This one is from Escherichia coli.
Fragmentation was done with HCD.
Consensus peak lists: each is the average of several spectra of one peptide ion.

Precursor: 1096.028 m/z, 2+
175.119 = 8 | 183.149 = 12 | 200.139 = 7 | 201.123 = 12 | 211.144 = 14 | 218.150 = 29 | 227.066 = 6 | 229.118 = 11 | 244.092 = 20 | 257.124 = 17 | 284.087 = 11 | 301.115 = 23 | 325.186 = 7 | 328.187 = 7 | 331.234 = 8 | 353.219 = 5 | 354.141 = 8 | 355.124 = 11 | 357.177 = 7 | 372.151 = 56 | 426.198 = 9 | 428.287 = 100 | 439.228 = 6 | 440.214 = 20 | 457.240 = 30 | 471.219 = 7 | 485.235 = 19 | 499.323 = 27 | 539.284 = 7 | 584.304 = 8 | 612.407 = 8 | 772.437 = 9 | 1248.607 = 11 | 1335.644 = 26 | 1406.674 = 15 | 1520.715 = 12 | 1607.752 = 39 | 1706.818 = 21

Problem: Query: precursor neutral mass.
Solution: The m/z less the proton mass (1.00728), all multiplied by 2, is 2190.041 Da.

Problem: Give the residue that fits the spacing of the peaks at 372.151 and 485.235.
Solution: The step is 113.084; leucine or isoleucine (L/I) has residue mass 113.084 and matches it.

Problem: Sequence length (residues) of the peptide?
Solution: 21 residues in total.

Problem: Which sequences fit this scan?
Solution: AGQDIVSNASC[Carbamidomethyl]TTNC[Carbamidomethyl]LAPLAK
Reliability: 99%
Could also be: nothing close

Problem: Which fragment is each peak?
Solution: 428.287 is y4 | 372.151 is b4 | 1607.752 is y15 | 457.240 is a5 | 218.150 is y2 | 499.323 is y5 | 1335.644 is y12 | 301.115 is int GQD | 1706.818 is y16 | 244.092 is int QD | 485.235 is b5 | 257.124 is b3 | 1406.674 is y13 | 211.144 is int PL | 1520.715 is y14 | 201.123 is y2-NH3 | 183.149 is int PL-CO | 229.118 is int DI | 355.124 is b4-NH3 | 1248.607 is y11 | 772.437 is y7 | 584.304 is b6 | 612.407 is y6 | 354.141 is b4-H2O | 331.234 is y3 | 328.187 is int DIV | 357.177 is int QDI | 200.139 is y2-H2O | 353.219 is int APLA

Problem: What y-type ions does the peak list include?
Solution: y2, y3, y4, y5, y6, y7, y11, y12, y13, y14, y15 and y16.

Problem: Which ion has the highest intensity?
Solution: The peak at m/z 428.287 is y4: the last 4 residues (PLAK), charge 1+.